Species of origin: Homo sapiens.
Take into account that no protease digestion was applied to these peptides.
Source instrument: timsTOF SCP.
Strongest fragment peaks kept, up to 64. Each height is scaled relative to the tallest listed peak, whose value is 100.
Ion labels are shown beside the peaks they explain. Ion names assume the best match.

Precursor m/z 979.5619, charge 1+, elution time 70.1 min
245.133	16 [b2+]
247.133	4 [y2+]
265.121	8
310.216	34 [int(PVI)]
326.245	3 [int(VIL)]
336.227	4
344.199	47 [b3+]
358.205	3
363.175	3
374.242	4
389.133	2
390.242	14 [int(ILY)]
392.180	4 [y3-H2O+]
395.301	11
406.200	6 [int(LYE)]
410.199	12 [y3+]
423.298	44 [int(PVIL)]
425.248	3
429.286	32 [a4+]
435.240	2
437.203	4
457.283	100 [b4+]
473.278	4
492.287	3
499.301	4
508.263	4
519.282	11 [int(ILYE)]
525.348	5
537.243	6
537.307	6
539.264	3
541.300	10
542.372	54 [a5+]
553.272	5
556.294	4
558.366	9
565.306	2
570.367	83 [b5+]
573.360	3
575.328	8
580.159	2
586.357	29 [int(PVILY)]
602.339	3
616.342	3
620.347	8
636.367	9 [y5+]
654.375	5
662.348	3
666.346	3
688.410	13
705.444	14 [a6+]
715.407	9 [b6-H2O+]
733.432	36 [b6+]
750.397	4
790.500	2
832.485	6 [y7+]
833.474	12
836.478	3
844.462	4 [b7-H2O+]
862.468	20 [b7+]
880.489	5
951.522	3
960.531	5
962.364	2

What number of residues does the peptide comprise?
8 residues in total.

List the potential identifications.
- FPVILYEV [99%]

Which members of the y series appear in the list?
y2, y3, y5 and y7.

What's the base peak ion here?
m/z 457.283 = b4+; the first 4 residues (FPVI), charge 1+.

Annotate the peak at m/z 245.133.
The identity of the m/z 245.133 peak is b2+: the first 2 residues (FP), charge 1+.

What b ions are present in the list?
b2, b3, b4, b5, b6 and b7.